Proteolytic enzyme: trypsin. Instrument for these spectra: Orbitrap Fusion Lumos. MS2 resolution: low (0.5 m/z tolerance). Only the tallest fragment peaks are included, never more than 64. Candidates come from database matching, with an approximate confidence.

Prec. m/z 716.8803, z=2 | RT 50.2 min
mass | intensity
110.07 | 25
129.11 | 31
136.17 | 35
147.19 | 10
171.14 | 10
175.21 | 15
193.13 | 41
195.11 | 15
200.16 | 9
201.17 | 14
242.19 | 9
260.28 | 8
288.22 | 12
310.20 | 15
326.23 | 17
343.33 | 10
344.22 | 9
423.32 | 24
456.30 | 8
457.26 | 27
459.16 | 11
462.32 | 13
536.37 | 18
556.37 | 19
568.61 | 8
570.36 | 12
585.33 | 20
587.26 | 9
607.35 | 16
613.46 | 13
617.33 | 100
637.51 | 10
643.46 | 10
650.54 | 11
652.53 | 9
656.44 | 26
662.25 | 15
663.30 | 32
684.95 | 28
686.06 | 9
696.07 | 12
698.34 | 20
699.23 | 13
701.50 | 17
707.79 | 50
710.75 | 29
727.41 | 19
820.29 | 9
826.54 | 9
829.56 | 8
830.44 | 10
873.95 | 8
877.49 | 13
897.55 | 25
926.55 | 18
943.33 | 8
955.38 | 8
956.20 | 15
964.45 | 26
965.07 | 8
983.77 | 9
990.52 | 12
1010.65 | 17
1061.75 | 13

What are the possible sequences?
HGDILAVNGPPGTGK [almost certain]

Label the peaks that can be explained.
129.11 y1-H2O
147.19 y1
195.11 b2
288.22 y3-NH3
310.20 b3
423.32 b4
536.37 b5
556.37 y6
607.35 b6
613.46 y7
707.79 prec-H2O^2
727.41 y8
826.54 y9
877.49 b9
897.55 y10
1010.65 y11